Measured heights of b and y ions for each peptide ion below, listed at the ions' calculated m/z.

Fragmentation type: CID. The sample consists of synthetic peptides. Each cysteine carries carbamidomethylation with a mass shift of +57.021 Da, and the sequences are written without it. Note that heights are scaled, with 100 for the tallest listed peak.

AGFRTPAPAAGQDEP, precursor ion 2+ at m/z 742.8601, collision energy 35
ion at 245.1132, 1 = y(2)
ion at 276.1343, 1 = b(3)
ion at 351.1901, 1 = b(7)^2
ion at 360.1401, 1 = y(3)
ion at 432.2354, 4 = b(4)
ion at 435.2350, 1 = b(9)^2
ion at 470.7536, 1 = b(10)^2
ion at 488.1987, 1 = y(4)
ion at 499.2643, 1 = b(11)^2
ion at 533.2831, 7 = b(5)
ion at 545.2202, 3 = y(5)
ion at 563.2936, 3 = b(12)^2
ion at 605.2966, 1 = y(12)^2
ion at 616.2573, 3 = y(6)
ion at 620.8071, 4 = b(13)^2
ion at 630.3358, 1 = b(6)
ion at 678.8307, 2 = y(13)^2
ion at 685.3284, 100 = b(14)^2
ion at 687.2944, 1 = y(7)
ion at 701.3729, 46 = b(7)
ion at 707.3415, 1 = y(14)^2
ion at 784.3472, 30 = y(8)
ion at 798.4257, 2 = b(8)
ion at 855.3843, 1 = y(9)
ion at 869.4628, 13 = b(9)
ion at 940.4999, 19 = b(10)
ion at 952.4371, 7 = y(10)
ion at 997.5214, 3 = b(11)
ion at 1053.4847, 3 = y(11)
ion at 1125.5800, 5 = b(12)
ion at 1209.5858, 1 = y(12)
ion at 1240.6069, 5 = b(13)
ion at 1356.6543, 1 = y(13)
ion at 1369.6495, 4 = b(14)
ion at 1413.6757, 1 = y(14)

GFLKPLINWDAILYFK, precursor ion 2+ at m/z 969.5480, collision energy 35
ion at 294.1812, 1 = y(2)
ion at 318.1812, 2 = b(3)
ion at 442.2737, 1 = b(8)^2
ion at 446.2762, 1 = b(4)
ion at 457.2445, 3 = y(3)
ion at 528.2817, 1 = y(8)^2
ion at 535.3133, 1 = b(9)^2
ion at 543.3289, 1 = b(5)
ion at 570.3286, 4 = y(4)
ion at 585.3031, 1 = y(9)^2
ion at 592.8268, 1 = b(10)^2
ion at 628.3453, 1 = b(11)^2
ion at 641.8452, 1 = y(10)^2
ion at 656.4130, 3 = b(6)
ion at 683.4127, 2 = y(5)
ion at 684.8873, 1 = b(12)^2
ion at 698.3872, 1 = y(11)^2
ion at 741.4294, 1 = b(13)^2
ion at 746.9136, 4 = y(12)^2
ion at 754.4498, 7 = y(6)
ion at 769.4971, 6 = b(7)
ion at 810.9611, 15 = y(13)^2
ion at 867.5031, 5 = y(14)^2
ion at 869.4767, 4 = y(7)
ion at 883.5400, 3 = b(8)
ion at 896.4952, 3 = b(15)^2
ion at 941.0373, 6 = y(15)^2
ion at 1055.5560, 5 = y(8)
ion at 1069.6193, 1 = b(9)
ion at 1169.5990, 14 = y(9)
ion at 1184.6462, 6 = b(10)
ion at 1255.6833, 2 = b(11)
ion at 1282.6830, 7 = y(10)
ion at 1368.7675, 5 = b(12)
ion at 1395.7671, 3 = y(11)
ion at 1481.8514, 6 = b(13)
ion at 1492.8198, 100 = y(12)
ion at 1620.9148, 2 = y(13)
ion at 1644.9148, 5 = b(14)
ion at 1733.9989, 1 = y(14)
ion at 1791.9833, 2 = b(15)

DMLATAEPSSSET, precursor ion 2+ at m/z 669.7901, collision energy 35
ion at 247.0747, 6 = b(2)
ion at 249.1081, 1 = y(2)
ion at 336.1401, 4 = y(3)
ion at 360.1588, 10 = b(3)
ion at 423.1722, 4 = y(4)
ion at 431.1959, 16 = b(4)
ion at 510.2042, 10 = y(5)
ion at 532.2435, 20 = b(5)
ion at 603.2807, 52 = b(6)
ion at 607.2570, 100 = y(6)
ion at 732.3232, 90 = b(7)
ion at 736.2996, 43 = y(7)
ion at 807.3367, 26 = y(8)
ion at 829.3760, 15 = b(8)
ion at 908.3843, 28 = y(9)
ion at 916.4081, 7 = b(9)
ion at 979.4214, 16 = y(10)
ion at 1003.4401, 4 = b(10)
ion at 1090.4722, 6 = b(11)
ion at 1092.5055, 4 = y(11)
ion at 1219.5148, 8 = b(12)
ion at 1223.5460, 1 = y(12)

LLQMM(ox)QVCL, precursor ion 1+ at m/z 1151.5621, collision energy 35
ion at 355.2340, 1 = b(3)
ion at 391.2010, 1 = y(3)
ion at 486.2745, 1 = b(4)
ion at 519.2595, 2 = y(4)
ion at 633.3099, 10 = b(5)
ion at 666.2949, 7 = y(5)
ion at 761.3685, 18 = b(6)
ion at 797.3354, 10 = y(6)
ion at 860.4368, 100 = b(7)
ion at 925.3940, 14 = y(7)
ion at 1020.4675, 50 = b(8)
ion at 1038.4780, 2 = y(8)

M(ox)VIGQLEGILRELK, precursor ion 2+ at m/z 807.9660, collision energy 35
ion at 247.1111, 9 = b(2)
ion at 260.1969, 13 = y(2)
ion at 360.1952, 25 = b(3)
ion at 389.2395, 6 = y(3)
ion at 417.2166, 7 = b(4)
ion at 479.2900, 1 = y(8)^2
ion at 535.8320, 2 = y(9)^2
ion at 545.2752, 34 = b(5)
ion at 545.3406, 34 = y(4)
ion at 599.8613, 4 = y(10)^2
ion at 613.8499, 9 = b(11)^2
ion at 628.3721, 36 = y(11)^2
ion at 658.3593, 59 = b(6)
ion at 658.4246, 59 = y(5)
ion at 678.3712, 44 = b(12)^2
ion at 684.9141, 79 = y(12)^2
ion at 734.4483, 10 = y(13)^2
ion at 734.9133, 12 = b(13)^2
ion at 771.5087, 17 = y(6)
ion at 787.4019, 42 = b(7)
ion at 828.5302, 100 = y(7)
ion at 844.4233, 4 = b(8)
ion at 957.5074, 65 = b(9)
ion at 957.5728, 65 = y(8)
ion at 1070.5914, 43 = b(10)
ion at 1070.6569, 43 = y(9)
ion at 1198.7155, 11 = y(10)
ion at 1226.6925, 12 = b(11)
ion at 1255.7368, 65 = y(11)
ion at 1355.7351, 34 = b(12)
ion at 1368.8209, 14 = y(12)
ion at 1467.8893, 1 = y(13)
ion at 1468.8192, 21 = b(13)

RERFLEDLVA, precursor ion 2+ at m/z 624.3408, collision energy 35
ion at 189.1234, 1 = y(2)
ion at 286.1510, 3 = b(2)
ion at 302.2074, 1 = y(3)
ion at 351.7059, 1 = b(5)^2
ion at 416.2272, 12 = b(6)^2
ion at 417.2344, 1 = y(4)
ion at 442.2521, 1 = b(3)
ion at 473.7407, 100 = b(7)^2
ion at 530.2827, 19 = b(8)^2
ion at 546.2770, 1 = y(5)
ion at 546.2902, 1 = y(9)^2
ion at 579.8170, 19 = b(9)^2
ion at 589.3205, 14 = b(4)
ion at 659.3610, 1 = y(6)
ion at 702.4045, 1 = b(5)
ion at 806.4294, 1 = y(7)
ion at 831.4471, 1 = b(6)
ion at 946.4741, 1 = b(7)
ion at 962.5306, 3 = y(8)
ion at 1059.5582, 1 = b(8)
ion at 1091.5731, 1 = y(9)
ion at 1158.6266, 1 = b(9)

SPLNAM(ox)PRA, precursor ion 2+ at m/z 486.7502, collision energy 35
ion at 185.0921, 17 = b(2)
ion at 246.1561, 3 = y(2)
ion at 281.1443, 4 = y(5)^2
ion at 298.1761, 34 = b(3)
ion at 338.1658, 3 = y(6)^2
ion at 343.2088, 74 = y(3)
ion at 394.7078, 56 = y(7)^2
ion at 412.2191, 36 = b(4)
ion at 442.2263, 45 = b(8)^2
ion at 443.2342, 71 = y(8)^2
ion at 483.2562, 1 = b(5)
ion at 490.2442, 3 = y(4)
ion at 561.2814, 72 = y(5)
ion at 630.2916, 18 = b(6)
ion at 675.3243, 100 = y(6)
ion at 727.3444, 2 = b(7)
ion at 788.4083, 42 = y(7)
ion at 883.4454, 1 = b(8)
ion at 885.4611, 1 = y(8)

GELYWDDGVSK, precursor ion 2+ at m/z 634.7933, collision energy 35
ion at 187.0713, 5 = b(2)
ion at 234.1448, 10 = y(2)
ion at 253.1345, 1 = y(5)^2
ion at 300.1554, 30 = b(3)
ion at 333.2133, 1 = y(3)
ion at 390.2347, 4 = y(4)
ion at 403.6876, 1 = y(7)^2
ion at 463.2187, 32 = b(4)
ion at 485.2193, 5 = y(8)^2
ion at 505.2617, 9 = y(5)
ion at 541.7613, 58 = y(9)^2
ion at 606.2826, 1 = y(10)^2
ion at 620.2886, 37 = y(6)
ion at 649.2980, 14 = b(5)
ion at 764.3250, 5 = b(6)
ion at 806.3679, 100 = y(7)
ion at 879.3519, 3 = b(7)
ion at 936.3734, 2 = b(8)
ion at 969.4312, 70 = y(8)
ion at 1035.4418, 15 = b(9)
ion at 1082.5153, 21 = y(9)
ion at 1122.4739, 5 = b(10)

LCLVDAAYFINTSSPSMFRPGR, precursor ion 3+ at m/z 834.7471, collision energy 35
ion at 243.1508, 1 = y(4)^2
ion at 274.1220, 7 = b(2)
ion at 329.1932, 1 = y(3)
ion at 382.2052, 1 = y(6)^2
ion at 387.2061, 6 = b(3)
ion at 474.2476, 1 = y(8)^2
ion at 485.2943, 1 = y(4)
ion at 486.2745, 2 = b(4)
ion at 517.7637, 2 = y(9)^2
ion at 561.2797, 1 = y(10)^2
ion at 601.3014, 2 = b(5)
ion at 611.8035, 1 = y(11)^2
ion at 632.3627, 1 = y(5)
ion at 668.8250, 4 = y(12)^2
ion at 672.3385, 2 = b(6)
ion at 725.3670, 4 = y(13)^2
ion at 743.3756, 4 = b(7)
ion at 763.4032, 1 = y(6)
ion at 798.9012, 10 = y(14)^2
ion at 850.4352, 1 = y(7)
ion at 880.4329, 19 = y(15)^2
ion at 906.4390, 2 = b(8)
ion at 915.9514, 17 = y(16)^2
ion at 947.4880, 1 = y(8)
ion at 951.4700, 15 = y(17)^2
ion at 1008.9835, 57 = y(18)^2
ion at 1034.5200, 1 = y(9)
ion at 1053.5073, 2 = b(9)
ion at 1058.5177, 63 = y(19)^2
ion at 1087.5240, 1 = b(19)^2
ion at 1115.0597, 100 = y(20)^2
ion at 1121.5520, 1 = y(10)
ion at 1136.0504, 1 = b(20)^2
ion at 1164.5612, 1 = b(21)^2
ion at 1166.5914, 1 = b(10)
ion at 1195.0751, 5 = y(21)^2
ion at 1222.5997, 1 = y(11)
ion at 1280.6344, 1 = b(11)
ion at 1336.6427, 1 = y(12)
ion at 1381.6820, 1 = b(12)
ion at 1468.7141, 1 = b(13)
ion at 1901.9327, 1 = y(17)

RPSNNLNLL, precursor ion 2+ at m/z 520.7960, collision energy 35
ion at 228.1217, 2 = b(4)^2
ion at 245.1860, 6 = y(2)
ion at 254.1611, 2 = b(2)
ion at 285.1432, 1 = b(5)^2
ion at 341.1932, 1 = b(3)
ion at 341.6852, 1 = b(6)^2
ion at 359.2289, 2 = y(3)
ion at 398.7067, 14 = b(7)^2
ion at 455.2361, 100 = b(4)
ion at 455.2487, 100 = b(8)^2
ion at 472.3130, 1 = y(4)
ion at 569.2791, 2 = b(5)
ion at 586.3559, 1 = y(5)
ion at 682.3631, 7 = b(6)
ion at 700.3988, 1 = y(6)
ion at 787.4308, 1 = y(7)
ion at 796.4060, 17 = b(7)
ion at 884.4836, 1 = y(8)
ion at 909.4901, 5 = b(8)

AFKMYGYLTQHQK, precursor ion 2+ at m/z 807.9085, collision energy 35
ion at 275.1714, 5 = y(2)
ion at 347.2078, 7 = b(3)
ion at 349.6702, 1 = b(6)^2
ion at 412.2303, 13 = y(3)
ion at 431.2018, 1 = b(7)^2
ion at 459.2456, 2 = y(7)^2
ion at 478.2483, 38 = b(4)
ion at 538.2677, 1 = b(9)^2
ion at 540.2889, 9 = y(4)
ion at 569.2880, 5 = y(9)^2
ion at 602.2970, 1 = b(10)^2
ion at 634.8082, 13 = y(10)^2
ion at 641.3116, 84 = b(5)
ion at 641.3365, 84 = y(5)
ion at 670.8264, 6 = b(11)^2
ion at 698.8557, 53 = y(11)^2
ion at 734.8557, 26 = b(12)^2
ion at 754.4206, 32 = y(6)
ion at 772.3900, 18 = y(12)^2
ion at 861.3964, 14 = b(7)
ion at 917.4839, 20 = y(7)
ion at 974.4804, 100 = b(8)
ion at 974.5054, 100 = y(8)
ion at 1075.5281, 10 = b(9)
ion at 1137.5687, 79 = y(9)
ion at 1203.5867, 11 = b(10)
ion at 1268.6093, 48 = y(10)
ion at 1340.6456, 19 = b(11)
ion at 1396.7042, 3 = y(11)
ion at 1468.7042, 1 = b(12)

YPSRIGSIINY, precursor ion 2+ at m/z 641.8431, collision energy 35
ion at 182.0812, 2 = y(1)
ion at 261.1234, 4 = b(2)
ion at 296.1241, 15 = y(2)
ion at 309.1739, 1 = b(5)^2
ion at 348.1554, 2 = b(3)
ion at 381.2007, 3 = b(7)^2
ion at 409.2082, 7 = y(3)
ion at 437.7427, 4 = b(8)^2
ion at 468.2691, 3 = y(8)^2
ion at 494.2847, 11 = b(9)^2
ion at 504.2565, 4 = b(4)
ion at 522.2922, 2 = y(4)
ion at 551.3062, 100 = b(10)^2
ion at 560.3115, 20 = y(10)^2
ion at 609.3243, 13 = y(5)
ion at 617.3406, 5 = b(5)
ion at 666.3457, 1 = y(6)
ion at 674.3621, 5 = b(6)
ion at 761.3940, 3 = b(7)
ion at 779.4298, 3 = y(7)
ion at 874.4781, 17 = b(8)
ion at 935.5309, 2 = y(8)
ion at 987.5622, 37 = b(9)
ion at 1022.5629, 3 = y(9)
ion at 1101.6051, 8 = b(10)
ion at 1119.6157, 1 = y(10)

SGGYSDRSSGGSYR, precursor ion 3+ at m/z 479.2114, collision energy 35
ion at 145.0608, 3 = b(2)
ion at 175.1190, 2 = y(1)
ion at 202.0822, 5 = b(3)
ion at 213.1108, 1 = y(3)^2
ion at 270.1323, 1 = y(5)^2
ion at 313.6483, 1 = y(6)^2
ion at 338.1823, 5 = y(2)
ion at 357.1643, 2 = y(7)^2
ion at 362.1565, 2 = b(7)^2
ion at 365.1456, 9 = b(4)
ion at 405.6725, 3 = b(8)^2
ion at 425.2143, 14 = y(3)
ion at 435.2148, 10 = y(8)^2
ion at 449.1885, 7 = b(9)^2
ion at 452.1776, 4 = b(5)
ion at 482.2358, 1 = y(4)
ion at 492.7283, 13 = y(9)^2
ion at 506.2100, 1 = b(11)^2
ion at 536.2443, 86 = y(10)^2
ion at 539.2573, 12 = y(5)
ion at 549.7260, 1 = b(12)^2
ion at 567.2045, 1 = b(6)
ion at 617.7760, 21 = y(11)^2
ion at 626.2892, 4 = y(6)
ion at 631.2576, 1 = b(13)^2
ion at 646.2867, 100 = y(12)^2
ion at 674.7974, 21 = y(13)^2
ion at 713.3213, 2 = y(7)
ion at 723.3057, 1 = b(7)
ion at 810.3376, 1 = b(8)
ion at 897.3697, 1 = b(9)
ion at 954.3912, 1 = b(10)
ion at 1011.4126, 1 = b(11)

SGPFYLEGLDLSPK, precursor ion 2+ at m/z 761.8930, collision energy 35
ion at 242.1135, 2 = b(3)
ion at 244.1656, 12 = y(2)
ion at 331.1976, 31 = y(3)
ion at 389.1819, 6 = b(4)
ion at 444.2816, 12 = y(4)
ion at 486.2740, 1 = y(9)^2
ion at 552.2453, 33 = b(5)
ion at 559.3086, 39 = y(5)
ion at 665.3293, 26 = b(6)
ion at 672.3926, 11 = y(6)
ion at 689.8663, 78 = y(12)^2
ion at 718.3770, 3 = y(13)^2
ion at 729.4141, 79 = y(7)
ion at 794.3719, 31 = b(7)
ion at 851.3934, 5 = b(8)
ion at 858.4567, 64 = y(8)
ion at 964.4775, 24 = b(9)
ion at 971.5408, 100 = y(9)
ion at 1079.5044, 15 = b(10)
ion at 1134.6041, 37 = y(10)
ion at 1192.5885, 42 = b(11)
ion at 1279.6205, 33 = b(12)
ion at 1281.6725, 6 = y(11)
ion at 1376.6732, 1 = b(13)
ion at 1378.7253, 1 = y(12)